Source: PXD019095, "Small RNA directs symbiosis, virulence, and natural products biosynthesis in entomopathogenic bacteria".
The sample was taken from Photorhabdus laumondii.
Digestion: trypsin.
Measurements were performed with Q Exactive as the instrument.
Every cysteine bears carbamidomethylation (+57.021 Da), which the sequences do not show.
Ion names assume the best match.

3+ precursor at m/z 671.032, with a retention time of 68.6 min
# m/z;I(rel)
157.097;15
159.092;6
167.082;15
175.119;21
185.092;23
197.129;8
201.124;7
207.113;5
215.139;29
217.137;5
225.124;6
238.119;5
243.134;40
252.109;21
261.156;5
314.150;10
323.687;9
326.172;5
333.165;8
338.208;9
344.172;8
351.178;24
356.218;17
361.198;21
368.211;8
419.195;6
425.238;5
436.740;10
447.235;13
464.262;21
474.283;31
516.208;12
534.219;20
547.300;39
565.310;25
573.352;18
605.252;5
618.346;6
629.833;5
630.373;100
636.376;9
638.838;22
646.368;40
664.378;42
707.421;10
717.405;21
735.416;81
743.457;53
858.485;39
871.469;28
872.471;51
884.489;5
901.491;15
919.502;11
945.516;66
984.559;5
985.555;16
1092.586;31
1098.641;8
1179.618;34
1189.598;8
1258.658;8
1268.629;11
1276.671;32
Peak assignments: 175.119 is y1 +R, 361.198 is y2 +W, 474.283 is y3 +I, 573.352 is y4 +V, 630.373 is y5 +G, 743.457 is y6 +L, 858.485 is y7 +D, 945.516 is y8 +S, 1092.586 is y9 +F, 1179.618 is y10 +S, 1276.671 is y11 +P, 638.838 is y11++, 252.109 is b2 +HN, 351.178 is b3 +V, 464.262 is b4 +L, 565.310 is b5 +T, 664.378 is b6 +V, 735.416 is b7 +A, 368.211 is b7++, 919.502 is b9 +PS, 1268.629 is b12 +FSD, 344.172 is y2-NH3, 1258.658 is y11-H2O, 629.833 is y11-H2O++, 333.165 is b3-H2O, 447.235 is b4-NH3, 547.300 is b5-H2O, 646.368 is b6-H2O, 323.687 is b6-H2O++, 717.405 is b7-H2O, 901.491 is b9-H2O, 636.376 is a6, 707.421 is a7, 157.097 is internal GV, 167.082 is internal PS-H2O, 185.092 is internal PS, 197.129 is internal LT-H2O, 201.124 is internal TV, 215.139 is internal LT, 419.195 is internal PSFS, 534.219 is internal PSFSD, 159.092 is immonium W
Match: HNVLTVAPSFSDLGVIWR (near certain)
Mods: none
Chemical formula: C93H143N25O25
Backbone bonds with an ion: 16 of 17
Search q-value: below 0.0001
Observed mass: 2010.074 Da
Residues the ladder does not order: H1-N2